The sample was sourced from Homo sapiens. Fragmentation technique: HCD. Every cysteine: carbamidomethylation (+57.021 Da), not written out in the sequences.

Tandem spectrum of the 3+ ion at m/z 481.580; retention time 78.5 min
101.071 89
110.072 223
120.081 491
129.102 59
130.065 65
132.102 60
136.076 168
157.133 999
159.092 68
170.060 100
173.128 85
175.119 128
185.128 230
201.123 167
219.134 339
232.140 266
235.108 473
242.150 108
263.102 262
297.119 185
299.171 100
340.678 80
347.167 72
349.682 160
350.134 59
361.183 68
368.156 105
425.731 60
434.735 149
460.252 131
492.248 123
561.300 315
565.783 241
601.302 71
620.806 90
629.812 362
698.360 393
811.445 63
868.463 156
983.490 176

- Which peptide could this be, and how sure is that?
  ALGAFDGLHTVEGR (prob. 0.90)

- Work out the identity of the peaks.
  110.07 Imm-H; 120.08 Imm-F; 157.13 a2; 173.13 internal-TV-CO; 175.12 y1; 185.13 b2; 201.12 internal-TV; 232.14 y2; 235.11 internal-FD-CO; 242.15 b3; 263.10 internal-FD; 340.68 y6-H2O²⁺; 349.68 y6²⁺; 361.18 y3; 425.73 y8-H2O²⁺; 434.74 y8²⁺; 460.25 b5; 492.25 b10²⁺; 561.30 y5; 565.78 y10²⁺; 601.30 y11²⁺; 620.81 y12-H2O²⁺; 629.81 y12²⁺; 698.36 y6; 811.45 y7; 868.46 y8; 983.49 b10

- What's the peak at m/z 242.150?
  The ion observed at m/z 242.150 is b3. It represents the first 3 residues (ALG), charge 1+.

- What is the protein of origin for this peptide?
  Pantetheinase (VNN1, O95497), residues 379 to 392.

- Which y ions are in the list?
  y1, y2, y3, y5, y6, y7, y8, y10, y11 and y12.